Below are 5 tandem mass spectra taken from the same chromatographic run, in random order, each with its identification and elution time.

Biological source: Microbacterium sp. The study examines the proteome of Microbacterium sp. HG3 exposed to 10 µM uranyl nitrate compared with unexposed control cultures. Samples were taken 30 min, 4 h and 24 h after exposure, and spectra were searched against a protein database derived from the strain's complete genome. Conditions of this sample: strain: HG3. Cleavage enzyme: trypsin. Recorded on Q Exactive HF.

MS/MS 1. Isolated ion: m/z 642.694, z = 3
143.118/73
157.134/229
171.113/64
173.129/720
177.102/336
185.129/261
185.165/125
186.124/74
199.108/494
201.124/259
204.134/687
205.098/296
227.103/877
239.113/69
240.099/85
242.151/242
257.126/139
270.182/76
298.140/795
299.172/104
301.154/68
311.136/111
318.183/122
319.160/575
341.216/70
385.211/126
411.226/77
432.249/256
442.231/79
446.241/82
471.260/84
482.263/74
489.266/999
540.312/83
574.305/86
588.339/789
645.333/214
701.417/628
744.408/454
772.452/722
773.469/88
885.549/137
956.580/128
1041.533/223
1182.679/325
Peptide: GFIQQAVPEALALVGLDGK, confident
Fragment matches:
143.118/73 internal AV-CO
157.134/229 internal AL-CO
171.113/64 internal AV
173.129/720 ?
177.102/336 a(2)
185.129/261 internal AL
185.165/125 ?
186.124/74 y(2)-H2O
199.108/494 internal PE-CO
201.124/259 ?
204.134/687 y(2)
205.098/296 b(2)
227.103/877 internal PE
239.113/69 ?
240.099/85 ?
242.151/242 internal IQ
257.126/139 internal QQ
270.182/76 internal LVG
298.140/795 internal PEA
299.172/104 internal QAV
301.154/68 y(3)-H2O
311.136/111 ?
318.183/122 b(3)
319.160/575 y(3)
341.216/70 internal ALVG
385.211/126 internal EALA
411.226/77 internal PEAL
432.249/256 y(4)
442.231/79 ?
446.241/82 b(4)
471.260/84 y(5)-H2O
482.263/74 internal PEALA
489.266/999 y(5)
540.312/83 ?
574.305/86 b(5)
588.339/789 y(6)
645.333/214 b(6)
701.417/628 y(7)
744.408/454 b(7)
772.452/722 y(8)
773.469/88 ?
885.549/137 y(9)
956.580/128 y(10)
1041.533/223 b(10)
1182.679/325 y(12)
RT (min): 123.1

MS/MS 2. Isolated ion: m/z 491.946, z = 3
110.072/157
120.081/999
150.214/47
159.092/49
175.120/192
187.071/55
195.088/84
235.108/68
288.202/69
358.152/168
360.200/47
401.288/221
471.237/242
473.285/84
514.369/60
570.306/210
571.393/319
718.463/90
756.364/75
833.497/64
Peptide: HGYLVADFGLLLR, confident
Fragment matches:
110.072/157 imm. H
120.081/999 imm. F
150.214/47 ?
159.092/49 ?
175.120/192 y(1)
187.071/55 internal AD
195.088/84 b(2)
235.108/68 ?
288.202/69 y(2)
358.152/168 b(3)
360.200/47 ?
401.288/221 y(3)
471.237/242 b(4)
473.285/84 ?
514.369/60 y(4)
570.306/210 b(5)
571.393/319 y(5)
718.463/90 y(6)
756.364/75 b(7)
833.497/64 y(7)
RT (min): 91.1

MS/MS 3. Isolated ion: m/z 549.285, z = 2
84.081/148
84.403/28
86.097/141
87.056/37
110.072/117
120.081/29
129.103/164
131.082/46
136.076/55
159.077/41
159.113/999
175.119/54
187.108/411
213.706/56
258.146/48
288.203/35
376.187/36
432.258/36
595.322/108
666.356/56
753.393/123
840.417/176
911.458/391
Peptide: SVASSAYSAVR, confident
Fragment matches:
84.081/148 ?
84.403/28 ?
86.097/141 ?
87.056/37 ?
110.072/117 ?
120.081/29 ?
129.103/164 ?
131.082/46 internal AS-CO
136.076/55 imm. Y
159.077/41 internal AS
159.113/999 a(2)
175.119/54 y(1)
187.108/411 b(2)
213.706/56 ?
258.146/48 b(3)
288.203/35 ?
376.187/36 ?
432.258/36 y(4)
595.322/108 y(5)
666.356/56 y(6)
753.393/123 y(7)
840.417/176 y(8)
911.458/391 y(9)
RT (min): 24.6

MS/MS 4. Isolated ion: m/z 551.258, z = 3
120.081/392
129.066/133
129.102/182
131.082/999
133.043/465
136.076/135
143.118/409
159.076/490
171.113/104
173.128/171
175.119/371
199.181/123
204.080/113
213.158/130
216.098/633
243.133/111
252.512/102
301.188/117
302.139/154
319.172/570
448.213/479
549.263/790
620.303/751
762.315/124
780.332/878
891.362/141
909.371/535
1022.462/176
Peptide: SAGLSDVLEC[Carbamidomethyl]ATEGSR, confident
Fragment matches:
120.081/392 ?
129.066/133 internal AG
129.102/182 ?
131.082/999 a(2)
133.043/465 imm. C(cam)
136.076/135 ?
143.118/409 internal GL-CO
159.076/490 b(2)
171.113/104 internal GL
173.128/171 ?
175.119/371 y(1)
199.181/123 ?
204.080/113 ?
213.158/130 internal VL
216.098/633 b(3)
243.133/111 internal LE
252.512/102 ?
301.188/117 ?
302.139/154 y(6)-NH3++
319.172/570 y(3)
448.213/479 y(4)
549.263/790 y(5)
620.303/751 y(6)
762.315/124 y(7)-H2O
780.332/878 y(7)
891.362/141 y(8)-H2O
909.371/535 y(8)
1022.462/176 y(9)
RT (min): 69.7

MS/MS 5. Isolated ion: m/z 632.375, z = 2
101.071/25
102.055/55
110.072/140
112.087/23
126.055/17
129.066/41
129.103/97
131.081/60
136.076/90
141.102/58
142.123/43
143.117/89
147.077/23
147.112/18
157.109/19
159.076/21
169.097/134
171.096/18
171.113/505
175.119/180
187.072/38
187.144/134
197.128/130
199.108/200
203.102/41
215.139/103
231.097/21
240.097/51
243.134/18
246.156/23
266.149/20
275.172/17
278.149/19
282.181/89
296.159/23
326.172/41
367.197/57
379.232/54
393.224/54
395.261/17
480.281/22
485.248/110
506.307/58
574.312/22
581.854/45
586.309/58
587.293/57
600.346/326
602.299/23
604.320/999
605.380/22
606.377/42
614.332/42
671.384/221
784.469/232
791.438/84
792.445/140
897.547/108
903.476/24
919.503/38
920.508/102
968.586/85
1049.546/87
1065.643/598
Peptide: TPPALLAPGATVR, confident
Fragment matches:
101.071/25 internal GA-CO
102.055/55 ?
110.072/140 ?
112.087/23 imm. R-NH3
126.055/17 ?
129.066/41 internal GA
129.103/97 ?
131.081/60 ?
136.076/90 ?
141.102/58 internal PA-CO
142.123/43 ?
143.117/89 ?
147.077/23 ?
147.112/18 ?
157.109/19 y(1)-H2O
159.076/21 ?
169.097/134 internal PA
171.096/18 ?
171.113/505 a(2)
175.119/180 y(1)
187.072/38 ?
187.144/134 ?
197.128/130 ?
199.108/200 b(2)
203.102/41 ?
215.139/103 ?
231.097/21 ?
240.097/51 ?
243.134/18 ?
246.156/23 ?
266.149/20 internal PPA
275.172/17 ?
278.149/19 b(3)-H2O
282.181/89 internal PAL
296.159/23 b(3)
326.172/41 ?
367.197/57 b(4)
379.232/54 internal PPAL
393.224/54 ?
395.261/17 ?
480.281/22 b(5)
485.248/110 ?
506.307/58 ?
574.312/22 ?
581.854/45 y(12)++
586.309/58 ?
587.293/57 ?
600.346/326 y(6)
602.299/23 ?
604.320/999 ?
605.380/22 ?
606.377/42 ?
614.332/42 ?
671.384/221 y(7)
784.469/232 y(8)
791.438/84 ?
792.445/140 ?
897.547/108 y(9)
903.476/24 ?
919.503/38 ?
920.508/102 ?
968.586/85 y(10)
1049.546/87 ?
1065.643/598 y(11)
Probable second peptide in the scan: LTEQGEVIFAR [z=2] - b(2) 215.139, y(2) 246.156, y(3) 393.224, y(4) 506.307, y(5) 605.380, y(7) 791.438, y(8) 919.503
RT (min): 48.3